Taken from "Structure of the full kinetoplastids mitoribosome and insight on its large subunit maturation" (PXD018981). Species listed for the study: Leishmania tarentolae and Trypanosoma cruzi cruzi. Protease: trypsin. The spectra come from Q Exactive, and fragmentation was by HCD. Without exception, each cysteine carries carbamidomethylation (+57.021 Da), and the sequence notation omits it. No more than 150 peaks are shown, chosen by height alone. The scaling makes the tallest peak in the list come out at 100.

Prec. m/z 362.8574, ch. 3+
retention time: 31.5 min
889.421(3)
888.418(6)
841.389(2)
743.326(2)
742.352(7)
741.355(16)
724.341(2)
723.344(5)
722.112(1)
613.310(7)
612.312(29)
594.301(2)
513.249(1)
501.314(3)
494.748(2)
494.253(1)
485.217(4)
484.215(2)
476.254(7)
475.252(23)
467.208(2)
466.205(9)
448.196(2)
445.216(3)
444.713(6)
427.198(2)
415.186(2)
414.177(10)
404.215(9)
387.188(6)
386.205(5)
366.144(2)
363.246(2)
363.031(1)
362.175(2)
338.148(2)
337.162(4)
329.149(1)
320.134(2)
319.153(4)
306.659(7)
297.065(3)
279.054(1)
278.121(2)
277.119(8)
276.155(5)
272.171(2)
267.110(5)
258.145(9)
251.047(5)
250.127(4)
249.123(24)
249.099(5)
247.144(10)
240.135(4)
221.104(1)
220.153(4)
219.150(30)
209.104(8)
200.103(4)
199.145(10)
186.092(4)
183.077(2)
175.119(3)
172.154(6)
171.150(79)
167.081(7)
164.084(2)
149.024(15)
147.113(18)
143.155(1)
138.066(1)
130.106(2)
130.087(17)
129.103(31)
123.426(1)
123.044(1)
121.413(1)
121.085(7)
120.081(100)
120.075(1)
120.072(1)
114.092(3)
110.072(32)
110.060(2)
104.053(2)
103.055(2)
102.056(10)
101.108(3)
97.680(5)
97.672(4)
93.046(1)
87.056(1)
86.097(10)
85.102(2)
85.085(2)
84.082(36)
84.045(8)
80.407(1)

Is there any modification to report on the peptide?
No, none to report.

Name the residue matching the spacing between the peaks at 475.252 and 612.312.
The residue matching the gap of 137.060 is histidine (H), residue mass 137.059.

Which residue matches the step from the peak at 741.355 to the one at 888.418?
Subtraction gives 147.063, which matches the residue mass of phenylalanine (F) (147.068).

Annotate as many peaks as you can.
  147.113 y1 +K
  276.155 y2 +E
  404.215 y3 +Q
  741.355 y6 +EHA
  888.418 y7 +F
  444.713 y7²⁺
  494.253 y8²⁺ +V
  199.145 b2 +VV
  475.252 b4 +FE
  612.312 b5 +H
  306.659 b5²⁺
  129.103 y1-H2O
  130.087 y1-NH3
  258.145 y2-H2O
  386.205 y3-H2O
  387.188 y3-NH3
  723.344 y6-H2O
  594.301 b5-H2O
  171.150 a2
  200.103 int AQ
  209.104 int HA
  219.150 int VF-CO
  247.144 int VF
  249.099 int EH-H2O
  249.123 int FE-CO
  267.110 int EH
  277.119 int FE
  320.134 int EHA-H2O
  337.162 int HAQ
  338.148 int EHA
  414.177 int FEH
  466.205 int EHAQ
  485.217 int FEHA
  513.249 int VFEH
  84.045 immonium E-H2O
  84.082 immonium K-NH3
  101.108 immonium K
  102.056 immonium E
  110.072 immonium H
  120.081 immonium F
  85.085 immonium K-NH3 13C
  121.085 immonium F 13C
  130.106 y1-H2O 13C
  172.154 a2 13C
  220.153 int VF-CO 13C
  250.127 int FE-CO 13C
  278.121 int FE 13C
  445.216 y7²⁺ 13C
  467.208 int EHAQ 13C
  476.254 b4 13C
  613.310 b5 13C
  724.341 y6-H2O 13C
  742.352 y6 13C
  889.421 y7 13C

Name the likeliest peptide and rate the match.
- VVFEHAQEK	confident

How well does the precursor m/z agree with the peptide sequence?
Expected m/z 362.8575; deviation -0.2 ppm.

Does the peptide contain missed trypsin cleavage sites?
Zero.

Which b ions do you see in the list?
b2, b4 and b5.

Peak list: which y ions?
y1, y2, y3, y6, y7 and y8.